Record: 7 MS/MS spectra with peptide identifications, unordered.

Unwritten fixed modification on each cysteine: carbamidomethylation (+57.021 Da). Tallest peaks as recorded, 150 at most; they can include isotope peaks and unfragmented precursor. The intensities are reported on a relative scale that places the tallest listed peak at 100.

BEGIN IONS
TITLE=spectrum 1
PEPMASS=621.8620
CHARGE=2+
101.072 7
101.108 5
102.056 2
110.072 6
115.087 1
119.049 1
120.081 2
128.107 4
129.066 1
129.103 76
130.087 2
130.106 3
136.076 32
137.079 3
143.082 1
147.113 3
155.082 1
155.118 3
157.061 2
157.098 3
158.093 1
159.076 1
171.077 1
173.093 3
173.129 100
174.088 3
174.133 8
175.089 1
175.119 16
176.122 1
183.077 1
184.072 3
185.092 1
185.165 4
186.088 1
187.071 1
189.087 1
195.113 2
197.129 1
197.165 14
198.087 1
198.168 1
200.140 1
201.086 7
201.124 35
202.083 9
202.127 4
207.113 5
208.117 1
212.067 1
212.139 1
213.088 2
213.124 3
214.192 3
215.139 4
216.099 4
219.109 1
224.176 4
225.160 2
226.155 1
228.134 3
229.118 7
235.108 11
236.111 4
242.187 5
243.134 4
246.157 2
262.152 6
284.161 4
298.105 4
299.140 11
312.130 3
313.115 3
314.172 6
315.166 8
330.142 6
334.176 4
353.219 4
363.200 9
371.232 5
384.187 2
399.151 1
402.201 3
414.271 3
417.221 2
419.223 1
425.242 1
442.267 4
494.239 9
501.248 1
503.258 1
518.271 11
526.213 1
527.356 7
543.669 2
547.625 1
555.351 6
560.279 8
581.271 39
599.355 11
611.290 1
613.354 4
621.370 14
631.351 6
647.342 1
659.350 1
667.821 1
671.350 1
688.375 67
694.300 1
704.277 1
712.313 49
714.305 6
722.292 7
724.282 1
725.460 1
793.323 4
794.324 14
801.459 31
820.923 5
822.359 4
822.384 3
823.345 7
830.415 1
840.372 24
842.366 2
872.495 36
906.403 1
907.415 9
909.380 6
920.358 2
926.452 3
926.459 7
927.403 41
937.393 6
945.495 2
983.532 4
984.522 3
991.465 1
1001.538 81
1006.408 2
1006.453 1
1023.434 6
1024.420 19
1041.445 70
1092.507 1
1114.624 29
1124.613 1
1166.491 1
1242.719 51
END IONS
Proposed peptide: KIEAIGITNQR
Assignment confidence: 0.99
Calculated monoisotopic mass: 1241.7092 Da | Precursor neutral mass: 1241.709 Da
Interpreted peaks:
175.119  y1
417.221  y3
518.271  y4
631.351  y5
688.375  y6
801.459  y7
872.495  y8
1001.538  y9
1114.624  y10
242.187  b2
371.232  b3
442.267  b4
555.351  b5
725.460  b7
158.093  y1-NH3
671.350  y6-NH3
983.532  y9-H2O
224.176  b2-H2O
225.160  b2-NH3
353.219  b3-H2O
425.242  b4-NH3
101.108  a1
214.192  a2
414.271  a4
527.356  a5
613.354  parent-NH3 2+
1242.719  parent
314.172  internal-IEA
101.072  imm. Q
102.056  imm. E
176.122  y1 isotope

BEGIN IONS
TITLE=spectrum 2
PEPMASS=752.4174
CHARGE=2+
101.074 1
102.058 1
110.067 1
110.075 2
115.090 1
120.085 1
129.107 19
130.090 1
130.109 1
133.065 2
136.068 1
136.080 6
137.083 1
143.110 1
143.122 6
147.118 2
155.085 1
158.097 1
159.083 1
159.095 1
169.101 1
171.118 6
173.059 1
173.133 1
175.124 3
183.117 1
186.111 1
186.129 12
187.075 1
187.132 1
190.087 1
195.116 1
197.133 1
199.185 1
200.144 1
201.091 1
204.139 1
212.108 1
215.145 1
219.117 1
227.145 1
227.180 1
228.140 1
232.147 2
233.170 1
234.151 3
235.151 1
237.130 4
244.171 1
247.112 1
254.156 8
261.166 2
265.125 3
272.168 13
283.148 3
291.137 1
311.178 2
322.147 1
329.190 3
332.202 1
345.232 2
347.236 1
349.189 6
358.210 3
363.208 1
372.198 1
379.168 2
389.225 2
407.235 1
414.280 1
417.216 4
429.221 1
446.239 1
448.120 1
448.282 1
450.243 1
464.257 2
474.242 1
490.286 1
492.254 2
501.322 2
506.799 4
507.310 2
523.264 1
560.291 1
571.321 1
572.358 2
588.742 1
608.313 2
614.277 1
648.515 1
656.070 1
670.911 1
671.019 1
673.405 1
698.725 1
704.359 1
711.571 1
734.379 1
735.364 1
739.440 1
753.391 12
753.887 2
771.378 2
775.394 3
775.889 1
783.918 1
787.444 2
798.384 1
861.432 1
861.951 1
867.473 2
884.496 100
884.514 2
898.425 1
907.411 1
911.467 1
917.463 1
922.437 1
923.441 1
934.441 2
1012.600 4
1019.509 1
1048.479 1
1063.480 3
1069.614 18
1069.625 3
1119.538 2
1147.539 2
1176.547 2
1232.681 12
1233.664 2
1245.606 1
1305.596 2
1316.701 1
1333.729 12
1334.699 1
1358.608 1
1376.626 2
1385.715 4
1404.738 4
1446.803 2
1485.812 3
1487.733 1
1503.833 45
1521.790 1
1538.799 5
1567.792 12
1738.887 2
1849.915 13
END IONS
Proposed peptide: GITYGKPNTAGVLGR
Assignment confidence: 0.99
Calculated monoisotopic mass: 1502.8205 Da | Precursor neutral mass: 1502.820 Da
Interpreted peaks:
345.232  y3
501.322  y5
572.358  y6
673.405  y7
787.444  y8
884.496  y9
1012.600  y10
506.799  y10 2+
1069.614  y11
1232.681  y12
1333.729  y13
1446.803  y14
492.254  b5
867.473  y9-NH3
1316.701  y13-NH3
417.216  b4-H2O
474.242  b5-H2O
244.171  a3
1503.833  parent
349.189  internal-YGK
446.239  internal-YGKP

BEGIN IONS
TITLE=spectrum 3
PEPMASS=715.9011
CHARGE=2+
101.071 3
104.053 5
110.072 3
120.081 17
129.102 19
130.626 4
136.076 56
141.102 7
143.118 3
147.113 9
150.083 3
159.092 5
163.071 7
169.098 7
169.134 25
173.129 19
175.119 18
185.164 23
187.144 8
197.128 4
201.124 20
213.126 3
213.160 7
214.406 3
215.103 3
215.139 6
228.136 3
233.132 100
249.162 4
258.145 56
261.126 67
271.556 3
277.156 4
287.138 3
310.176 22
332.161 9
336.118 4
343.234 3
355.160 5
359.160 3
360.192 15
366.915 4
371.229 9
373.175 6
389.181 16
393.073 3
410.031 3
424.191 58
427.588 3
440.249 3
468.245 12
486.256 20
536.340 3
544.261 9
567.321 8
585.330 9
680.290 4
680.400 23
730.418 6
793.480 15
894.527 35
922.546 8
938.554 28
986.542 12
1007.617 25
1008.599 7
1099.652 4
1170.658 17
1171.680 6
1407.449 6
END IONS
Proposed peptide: M(ox)LYLTLGSLIYK
Assignment confidence: 0.99
Calculated monoisotopic mass: 1429.7891 Da | Precursor neutral mass: 1429.788 Da
Interpreted peaks:
147.113  y1
310.176  y2
536.340  y4
680.400  y6
793.480  y7
894.527  y8
1007.617  y9
1170.658  y10
261.126  b2
424.191  b3
129.102  y1-H2O
197.128  b2-CH4SO
360.192  b3-CH4SO
233.132  a2
173.129  internal-SL-CO
187.144  internal-LT-CO
201.124  internal-SL
215.139  internal-LT
249.162  internal-LY-CO
258.145  internal-LGS
277.156  internal-LY
371.229  internal-LGSL
104.053  imm. M
136.076  imm. Y

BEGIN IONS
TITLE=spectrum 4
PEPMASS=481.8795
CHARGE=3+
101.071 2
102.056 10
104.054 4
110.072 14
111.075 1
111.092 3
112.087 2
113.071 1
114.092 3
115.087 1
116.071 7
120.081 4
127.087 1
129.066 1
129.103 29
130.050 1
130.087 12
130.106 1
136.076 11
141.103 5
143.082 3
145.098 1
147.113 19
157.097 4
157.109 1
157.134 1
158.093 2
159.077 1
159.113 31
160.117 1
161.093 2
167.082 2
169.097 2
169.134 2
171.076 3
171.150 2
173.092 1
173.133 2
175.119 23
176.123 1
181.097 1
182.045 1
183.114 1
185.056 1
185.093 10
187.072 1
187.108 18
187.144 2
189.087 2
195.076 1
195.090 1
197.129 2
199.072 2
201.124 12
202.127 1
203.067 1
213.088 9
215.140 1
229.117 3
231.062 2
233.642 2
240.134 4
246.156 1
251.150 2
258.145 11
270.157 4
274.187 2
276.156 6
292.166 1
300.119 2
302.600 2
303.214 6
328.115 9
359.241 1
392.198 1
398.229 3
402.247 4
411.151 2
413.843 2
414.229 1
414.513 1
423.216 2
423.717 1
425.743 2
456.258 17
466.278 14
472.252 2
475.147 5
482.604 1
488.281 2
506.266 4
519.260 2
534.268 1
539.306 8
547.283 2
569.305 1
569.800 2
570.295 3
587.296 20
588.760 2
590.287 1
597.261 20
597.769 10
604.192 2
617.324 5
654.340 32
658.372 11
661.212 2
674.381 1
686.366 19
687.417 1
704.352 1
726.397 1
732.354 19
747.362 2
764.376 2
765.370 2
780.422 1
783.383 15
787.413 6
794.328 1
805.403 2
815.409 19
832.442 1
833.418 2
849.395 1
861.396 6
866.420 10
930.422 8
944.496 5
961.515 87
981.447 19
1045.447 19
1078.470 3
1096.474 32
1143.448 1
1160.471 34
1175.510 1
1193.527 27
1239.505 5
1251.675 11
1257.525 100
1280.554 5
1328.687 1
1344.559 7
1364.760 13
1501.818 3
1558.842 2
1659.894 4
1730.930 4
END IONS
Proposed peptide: VSPDDM(ox)EGMYKR
Assignment confidence: 0.99
Calculated monoisotopic mass: 1442.6170 Da | Precursor neutral mass: 1442.617 Da
Interpreted peaks:
175.119  y1
303.214  y2
466.278  y3
233.642  y3 2+
654.340  y5
783.383  y6
392.198  y6 2+
930.422  y7
1045.447  y8
1160.471  y9
1257.525  y10
1344.559  y11
187.108  b2
157.109  y1-H2O
158.093  y1-NH3
765.370  y6-H2O
866.420  y7-CH4SO
981.447  y8-CH4SO
1096.474  y9-CH4SO
1143.448  y9-NH3
1193.527  y10-CH4SO
1239.505  y10-H2O
1280.554  y11-CH4SO
169.097  b2-H2O
159.113  a2
300.119  internal-SPD
328.115  internal-PDD
475.147  internal-PDDM(ox)
604.192  internal-PDDM(ox)E
661.212  internal-PDDM(ox)EG
102.056  imm. E
104.054  imm. M
112.087  imm. R-NH3
136.076  imm. Y
160.117  a2 isotope
176.123  y1 isotope

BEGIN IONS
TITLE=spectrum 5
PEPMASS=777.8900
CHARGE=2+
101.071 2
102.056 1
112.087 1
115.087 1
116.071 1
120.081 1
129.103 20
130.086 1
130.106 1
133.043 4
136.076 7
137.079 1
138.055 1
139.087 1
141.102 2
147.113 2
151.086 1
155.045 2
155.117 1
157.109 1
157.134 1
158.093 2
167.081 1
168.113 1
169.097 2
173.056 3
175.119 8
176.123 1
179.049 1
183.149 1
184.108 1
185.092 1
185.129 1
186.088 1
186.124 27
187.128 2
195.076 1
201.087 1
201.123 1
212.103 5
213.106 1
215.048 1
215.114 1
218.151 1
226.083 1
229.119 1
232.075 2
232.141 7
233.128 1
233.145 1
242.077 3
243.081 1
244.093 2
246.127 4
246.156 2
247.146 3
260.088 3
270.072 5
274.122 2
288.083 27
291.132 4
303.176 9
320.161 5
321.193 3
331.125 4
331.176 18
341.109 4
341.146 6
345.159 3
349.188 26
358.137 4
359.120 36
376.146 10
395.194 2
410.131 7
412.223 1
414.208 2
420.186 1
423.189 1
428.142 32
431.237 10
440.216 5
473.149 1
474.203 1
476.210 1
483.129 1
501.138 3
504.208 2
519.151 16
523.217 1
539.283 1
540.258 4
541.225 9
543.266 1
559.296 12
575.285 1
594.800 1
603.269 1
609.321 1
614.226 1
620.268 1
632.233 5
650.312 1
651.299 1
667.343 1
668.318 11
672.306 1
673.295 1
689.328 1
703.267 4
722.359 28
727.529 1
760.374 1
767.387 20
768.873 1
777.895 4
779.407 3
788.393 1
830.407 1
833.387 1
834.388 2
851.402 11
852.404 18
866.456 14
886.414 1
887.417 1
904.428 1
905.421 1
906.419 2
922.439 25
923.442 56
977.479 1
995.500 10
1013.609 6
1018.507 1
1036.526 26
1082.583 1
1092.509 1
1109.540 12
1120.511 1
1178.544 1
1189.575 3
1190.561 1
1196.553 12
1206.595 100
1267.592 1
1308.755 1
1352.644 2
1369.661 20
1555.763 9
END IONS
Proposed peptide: GKYPNEVVQYMAR
Assignment confidence: 0.99
Calculated monoisotopic mass: 1553.7660 Da | Precursor neutral mass: 1553.765 Da
Interpreted peaks:
175.119  y1
246.156  y2
540.258  y4
668.318  y5
767.387  y6
866.456  y7
995.500  y8
1109.540  y9
1206.595  y10
1369.661  y11
186.124  b2
349.188  b3
689.328  b6
788.393  b7
157.109  y1-H2O
158.093  y1-NH3
651.299  y5-NH3
1092.509  y9-NH3
1189.575  y10-NH3
594.800  y10-H2O 2+
1352.644  y11-NH3
168.113  b2-H2O
169.097  b2-NH3
331.176  b3-H2O
672.306  b6-NH3
321.193  a3
777.895  parent 2+
341.146  internal-PNE
440.216  internal-PNEV
504.208  internal-YPNE
539.283  internal-PNEVV
667.343  internal-PNEVVQ
101.071  imm. Q
102.056  imm. E
112.087  imm. R-NH3
136.076  imm. Y
137.079  imm. Y isotope
176.123  y1 isotope
187.128  b2 isotope

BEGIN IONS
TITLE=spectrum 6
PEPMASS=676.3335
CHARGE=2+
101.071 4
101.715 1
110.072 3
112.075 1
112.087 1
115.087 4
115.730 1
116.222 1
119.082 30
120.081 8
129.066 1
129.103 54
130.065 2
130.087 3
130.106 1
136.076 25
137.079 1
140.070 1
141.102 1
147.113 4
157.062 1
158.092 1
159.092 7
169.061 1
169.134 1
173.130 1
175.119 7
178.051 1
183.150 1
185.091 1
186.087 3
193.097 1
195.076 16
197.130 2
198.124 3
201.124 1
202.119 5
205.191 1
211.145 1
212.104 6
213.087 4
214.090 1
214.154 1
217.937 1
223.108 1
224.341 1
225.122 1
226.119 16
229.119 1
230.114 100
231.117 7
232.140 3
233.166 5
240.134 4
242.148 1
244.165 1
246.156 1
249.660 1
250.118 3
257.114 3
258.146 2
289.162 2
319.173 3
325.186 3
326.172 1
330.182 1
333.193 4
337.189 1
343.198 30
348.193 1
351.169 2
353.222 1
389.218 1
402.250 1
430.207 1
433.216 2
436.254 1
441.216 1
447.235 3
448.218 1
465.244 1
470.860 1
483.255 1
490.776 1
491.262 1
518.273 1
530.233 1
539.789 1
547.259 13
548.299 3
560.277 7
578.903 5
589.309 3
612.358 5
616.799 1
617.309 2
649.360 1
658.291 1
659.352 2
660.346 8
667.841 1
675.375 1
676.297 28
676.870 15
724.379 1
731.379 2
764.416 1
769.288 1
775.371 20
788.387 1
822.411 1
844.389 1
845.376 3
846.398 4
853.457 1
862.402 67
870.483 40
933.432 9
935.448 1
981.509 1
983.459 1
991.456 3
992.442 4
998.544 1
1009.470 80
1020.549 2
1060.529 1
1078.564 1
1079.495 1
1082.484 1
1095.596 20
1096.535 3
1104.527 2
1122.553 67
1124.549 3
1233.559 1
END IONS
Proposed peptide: TQLFSVENNSGR
Assignment confidence: 0.99
Calculated monoisotopic mass: 1350.6528 Da | Precursor neutral mass: 1350.652 Da
Interpreted peaks:
175.119  y1
232.140  y2
319.173  y3
433.216  y4
547.259  y5
775.371  y7
862.402  y8
1009.470  y9
1122.553  y10
230.114  b2
343.198  b3
158.092  y1-NH3
530.233  y5-NH3
658.291  y6-H2O
844.389  y8-H2O
845.376  y8-NH3
991.456  y9-H2O
992.442  y9-NH3
616.799  y11-H2O 2+
212.104  b2-H2O
213.087  b2-NH3
325.186  b3-H2O
326.172  b3-NH3
560.277  b5-NH3
788.387  b7-NH3
202.119  a2
201.124  internal-VE-CO
214.154  internal-QL-CO
229.119  internal-VE
242.148  internal-QL
330.182  internal-LFS-H2O
348.193  internal-LFS
389.218  internal-QLF
101.071  imm. Q
112.087  imm. R-NH3
120.081  imm. F
214.090  b2-NH3 isotope
231.117  b2 isotope

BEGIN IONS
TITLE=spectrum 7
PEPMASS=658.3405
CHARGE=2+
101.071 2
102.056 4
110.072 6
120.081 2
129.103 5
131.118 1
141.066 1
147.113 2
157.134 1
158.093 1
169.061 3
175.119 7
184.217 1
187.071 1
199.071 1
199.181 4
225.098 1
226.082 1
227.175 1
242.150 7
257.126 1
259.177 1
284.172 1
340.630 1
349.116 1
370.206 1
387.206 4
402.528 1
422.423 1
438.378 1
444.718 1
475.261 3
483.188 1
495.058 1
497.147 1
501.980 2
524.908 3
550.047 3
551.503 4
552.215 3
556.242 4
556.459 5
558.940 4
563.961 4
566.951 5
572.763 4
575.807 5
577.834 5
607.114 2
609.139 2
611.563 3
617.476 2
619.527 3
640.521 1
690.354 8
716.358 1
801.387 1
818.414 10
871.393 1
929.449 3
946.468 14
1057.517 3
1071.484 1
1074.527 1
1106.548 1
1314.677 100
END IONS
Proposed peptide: GALQQQSQSNVR
Assignment confidence: 0.99
Calculated monoisotopic mass: 1314.6640 Da | Precursor neutral mass: 1314.666 Da
Interpreted peaks:
175.119  y1
475.261  y4
690.354  y6
818.414  y7
946.468  y8
1074.527  y9
242.150  b3
370.206  b4
158.093  y1-NH3
801.387  y7-NH3
929.449  y8-NH3
101.071  a2

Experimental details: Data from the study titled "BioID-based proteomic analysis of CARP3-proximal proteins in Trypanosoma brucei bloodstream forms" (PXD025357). The sample comes from Trypanosoma brucei. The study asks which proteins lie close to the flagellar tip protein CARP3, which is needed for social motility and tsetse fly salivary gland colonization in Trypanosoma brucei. Proteolytic enzyme: trypsin. Instrument used: Q Exactive. Where isotope peaks gave a fragment's charge, it was converted to its singly charged m/z.